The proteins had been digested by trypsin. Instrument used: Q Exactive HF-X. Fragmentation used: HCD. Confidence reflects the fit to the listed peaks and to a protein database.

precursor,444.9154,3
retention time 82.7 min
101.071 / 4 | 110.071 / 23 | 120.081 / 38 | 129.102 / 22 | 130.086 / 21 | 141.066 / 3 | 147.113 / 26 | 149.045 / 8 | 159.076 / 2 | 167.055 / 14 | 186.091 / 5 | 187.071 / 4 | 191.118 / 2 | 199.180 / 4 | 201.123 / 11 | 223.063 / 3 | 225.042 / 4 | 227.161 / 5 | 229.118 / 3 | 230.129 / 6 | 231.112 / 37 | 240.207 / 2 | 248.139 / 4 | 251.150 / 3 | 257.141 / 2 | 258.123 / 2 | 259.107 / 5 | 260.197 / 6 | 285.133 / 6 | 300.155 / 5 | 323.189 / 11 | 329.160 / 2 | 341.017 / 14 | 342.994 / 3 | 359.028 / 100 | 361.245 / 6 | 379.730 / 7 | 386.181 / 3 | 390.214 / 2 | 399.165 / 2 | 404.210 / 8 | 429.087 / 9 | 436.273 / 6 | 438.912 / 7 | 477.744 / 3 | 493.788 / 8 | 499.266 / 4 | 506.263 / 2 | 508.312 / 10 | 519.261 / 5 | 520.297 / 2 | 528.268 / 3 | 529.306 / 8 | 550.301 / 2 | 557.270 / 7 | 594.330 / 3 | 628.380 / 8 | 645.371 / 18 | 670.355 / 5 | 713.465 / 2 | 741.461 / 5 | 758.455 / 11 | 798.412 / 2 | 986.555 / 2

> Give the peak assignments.
147.113 (y(1)); 260.197 (y(2)); 361.245 (y(3)); 508.312 (y(4)); 645.371 (y(5)); 323.189 (y(5) 2+); 758.455 (y(6)); 379.730 (y(6) 2+); 436.273 (y(7) 2+); 493.788 (y(8) 2+); 529.306 (y(9) 2+); 129.102 (y(1)-H2O); 130.086 (y(1)-NH3); 520.297 (y(9)-H2O 2+); 594.330 (y(10)-NH3 2+); 258.123 (b(2)-H2O); 259.107 (b(2)-NH3); 329.160 (b(3)-H2O); 557.270 (b(5)-H2O); 670.355 (b(6)-H2O); 404.210 (b(7)-H2O 2+); 477.744 (b(8)-H2O 2+); 528.268 (b(9)-H2O 2+); 101.071 (a(1)); 248.139 (a(2)); 438.912 (prec-H2O 3+); 159.076 (internal AD-CO); 187.071 (internal AD); 201.123 (internal DI-CO); 229.118 (internal DI); 251.150 (internal LH); 257.141 (internal HF-CO); 285.133 (internal HF); 300.155 (internal ADI); 386.181 (internal HFT); 499.266 (internal LHFT); 110.071 (imm. H); 120.081 (imm. F)

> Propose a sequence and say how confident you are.
QFADILHFTLK
Certainty: 99%
Alternative assignments: none

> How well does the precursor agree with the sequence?
A theoretical m/z of 444.9152 puts the error at +0.4 ppm.